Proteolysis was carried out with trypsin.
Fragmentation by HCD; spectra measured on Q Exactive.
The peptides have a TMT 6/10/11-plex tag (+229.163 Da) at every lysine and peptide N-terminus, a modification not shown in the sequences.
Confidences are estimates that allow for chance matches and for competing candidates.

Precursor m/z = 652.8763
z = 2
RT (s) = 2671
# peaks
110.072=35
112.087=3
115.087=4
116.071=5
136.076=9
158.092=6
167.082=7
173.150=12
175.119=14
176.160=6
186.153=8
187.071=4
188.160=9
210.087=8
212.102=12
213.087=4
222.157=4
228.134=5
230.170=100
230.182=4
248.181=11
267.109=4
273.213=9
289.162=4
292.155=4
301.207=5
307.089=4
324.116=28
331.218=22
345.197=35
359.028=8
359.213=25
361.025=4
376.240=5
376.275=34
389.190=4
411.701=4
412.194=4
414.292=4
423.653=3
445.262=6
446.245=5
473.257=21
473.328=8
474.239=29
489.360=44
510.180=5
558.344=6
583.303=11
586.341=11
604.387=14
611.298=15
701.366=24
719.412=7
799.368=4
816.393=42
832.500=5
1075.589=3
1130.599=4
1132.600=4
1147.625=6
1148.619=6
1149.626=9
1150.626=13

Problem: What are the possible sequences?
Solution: ENLDDLK, near certain, 99%

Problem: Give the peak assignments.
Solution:
mz,ion
376.275,y1
489.360,y2
604.387,y3
719.412,y4
832.500,y5
359.213,b1
473.257,b2
586.341,b3
701.366,b4
816.393,b5
799.368,b5-NH3
331.218,a1
445.262,a2
558.344,a3
230.170,intact tag